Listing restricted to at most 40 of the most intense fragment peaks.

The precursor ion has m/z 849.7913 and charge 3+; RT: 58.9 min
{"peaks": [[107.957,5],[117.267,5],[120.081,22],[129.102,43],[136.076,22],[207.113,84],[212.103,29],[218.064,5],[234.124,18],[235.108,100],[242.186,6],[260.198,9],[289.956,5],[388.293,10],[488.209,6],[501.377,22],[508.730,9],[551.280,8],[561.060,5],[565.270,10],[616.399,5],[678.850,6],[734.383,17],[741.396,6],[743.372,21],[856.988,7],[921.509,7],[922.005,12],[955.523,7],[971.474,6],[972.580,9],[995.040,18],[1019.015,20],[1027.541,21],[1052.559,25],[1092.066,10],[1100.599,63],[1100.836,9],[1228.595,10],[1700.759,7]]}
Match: AYIPNFESGRNNLVQEVDLKLK
Probability: 90%
Competing matches: nothing close
Formula: C114H183N31O35
Intensity explained: 66%
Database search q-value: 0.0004
From protein: Low-density lipoprotein receptor-related protein 2 (LRP2, P98164)
Taxon: Homo sapiens
Observed mass: 2546.352 Da
Residues whose order the peaks leave open: A1-Y2, P4-N5, S8-V14, Q15-V17, L21-K22
Identified fragments: 260.20 -> y2, 388.29 -> y3, 501.38 -> y4, 616.40 -> y5, 972.58 -> y8, 856.99 -> y15++, 921.51 -> y16++, 995.04 -> y17++, 1100.60 -> y19++, 235.11 -> b2, 129.10 -> y1-H2O, 242.19 -> y2-H2O, 207.11 -> a2, 212.10 -> int PN, 120.08 -> immonium F, 136.08 -> immonium Y, 922.01 -> y16++ isotope

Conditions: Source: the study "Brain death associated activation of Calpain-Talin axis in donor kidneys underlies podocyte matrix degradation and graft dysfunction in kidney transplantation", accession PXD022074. The sample under study is from Homo sapiens. Sample details: run type: fraction series; material: kidney cortex biopsy, pooled; fraction: gel slice 01. Protease: trypsin. Spectra were acquired on Q Exactive HF.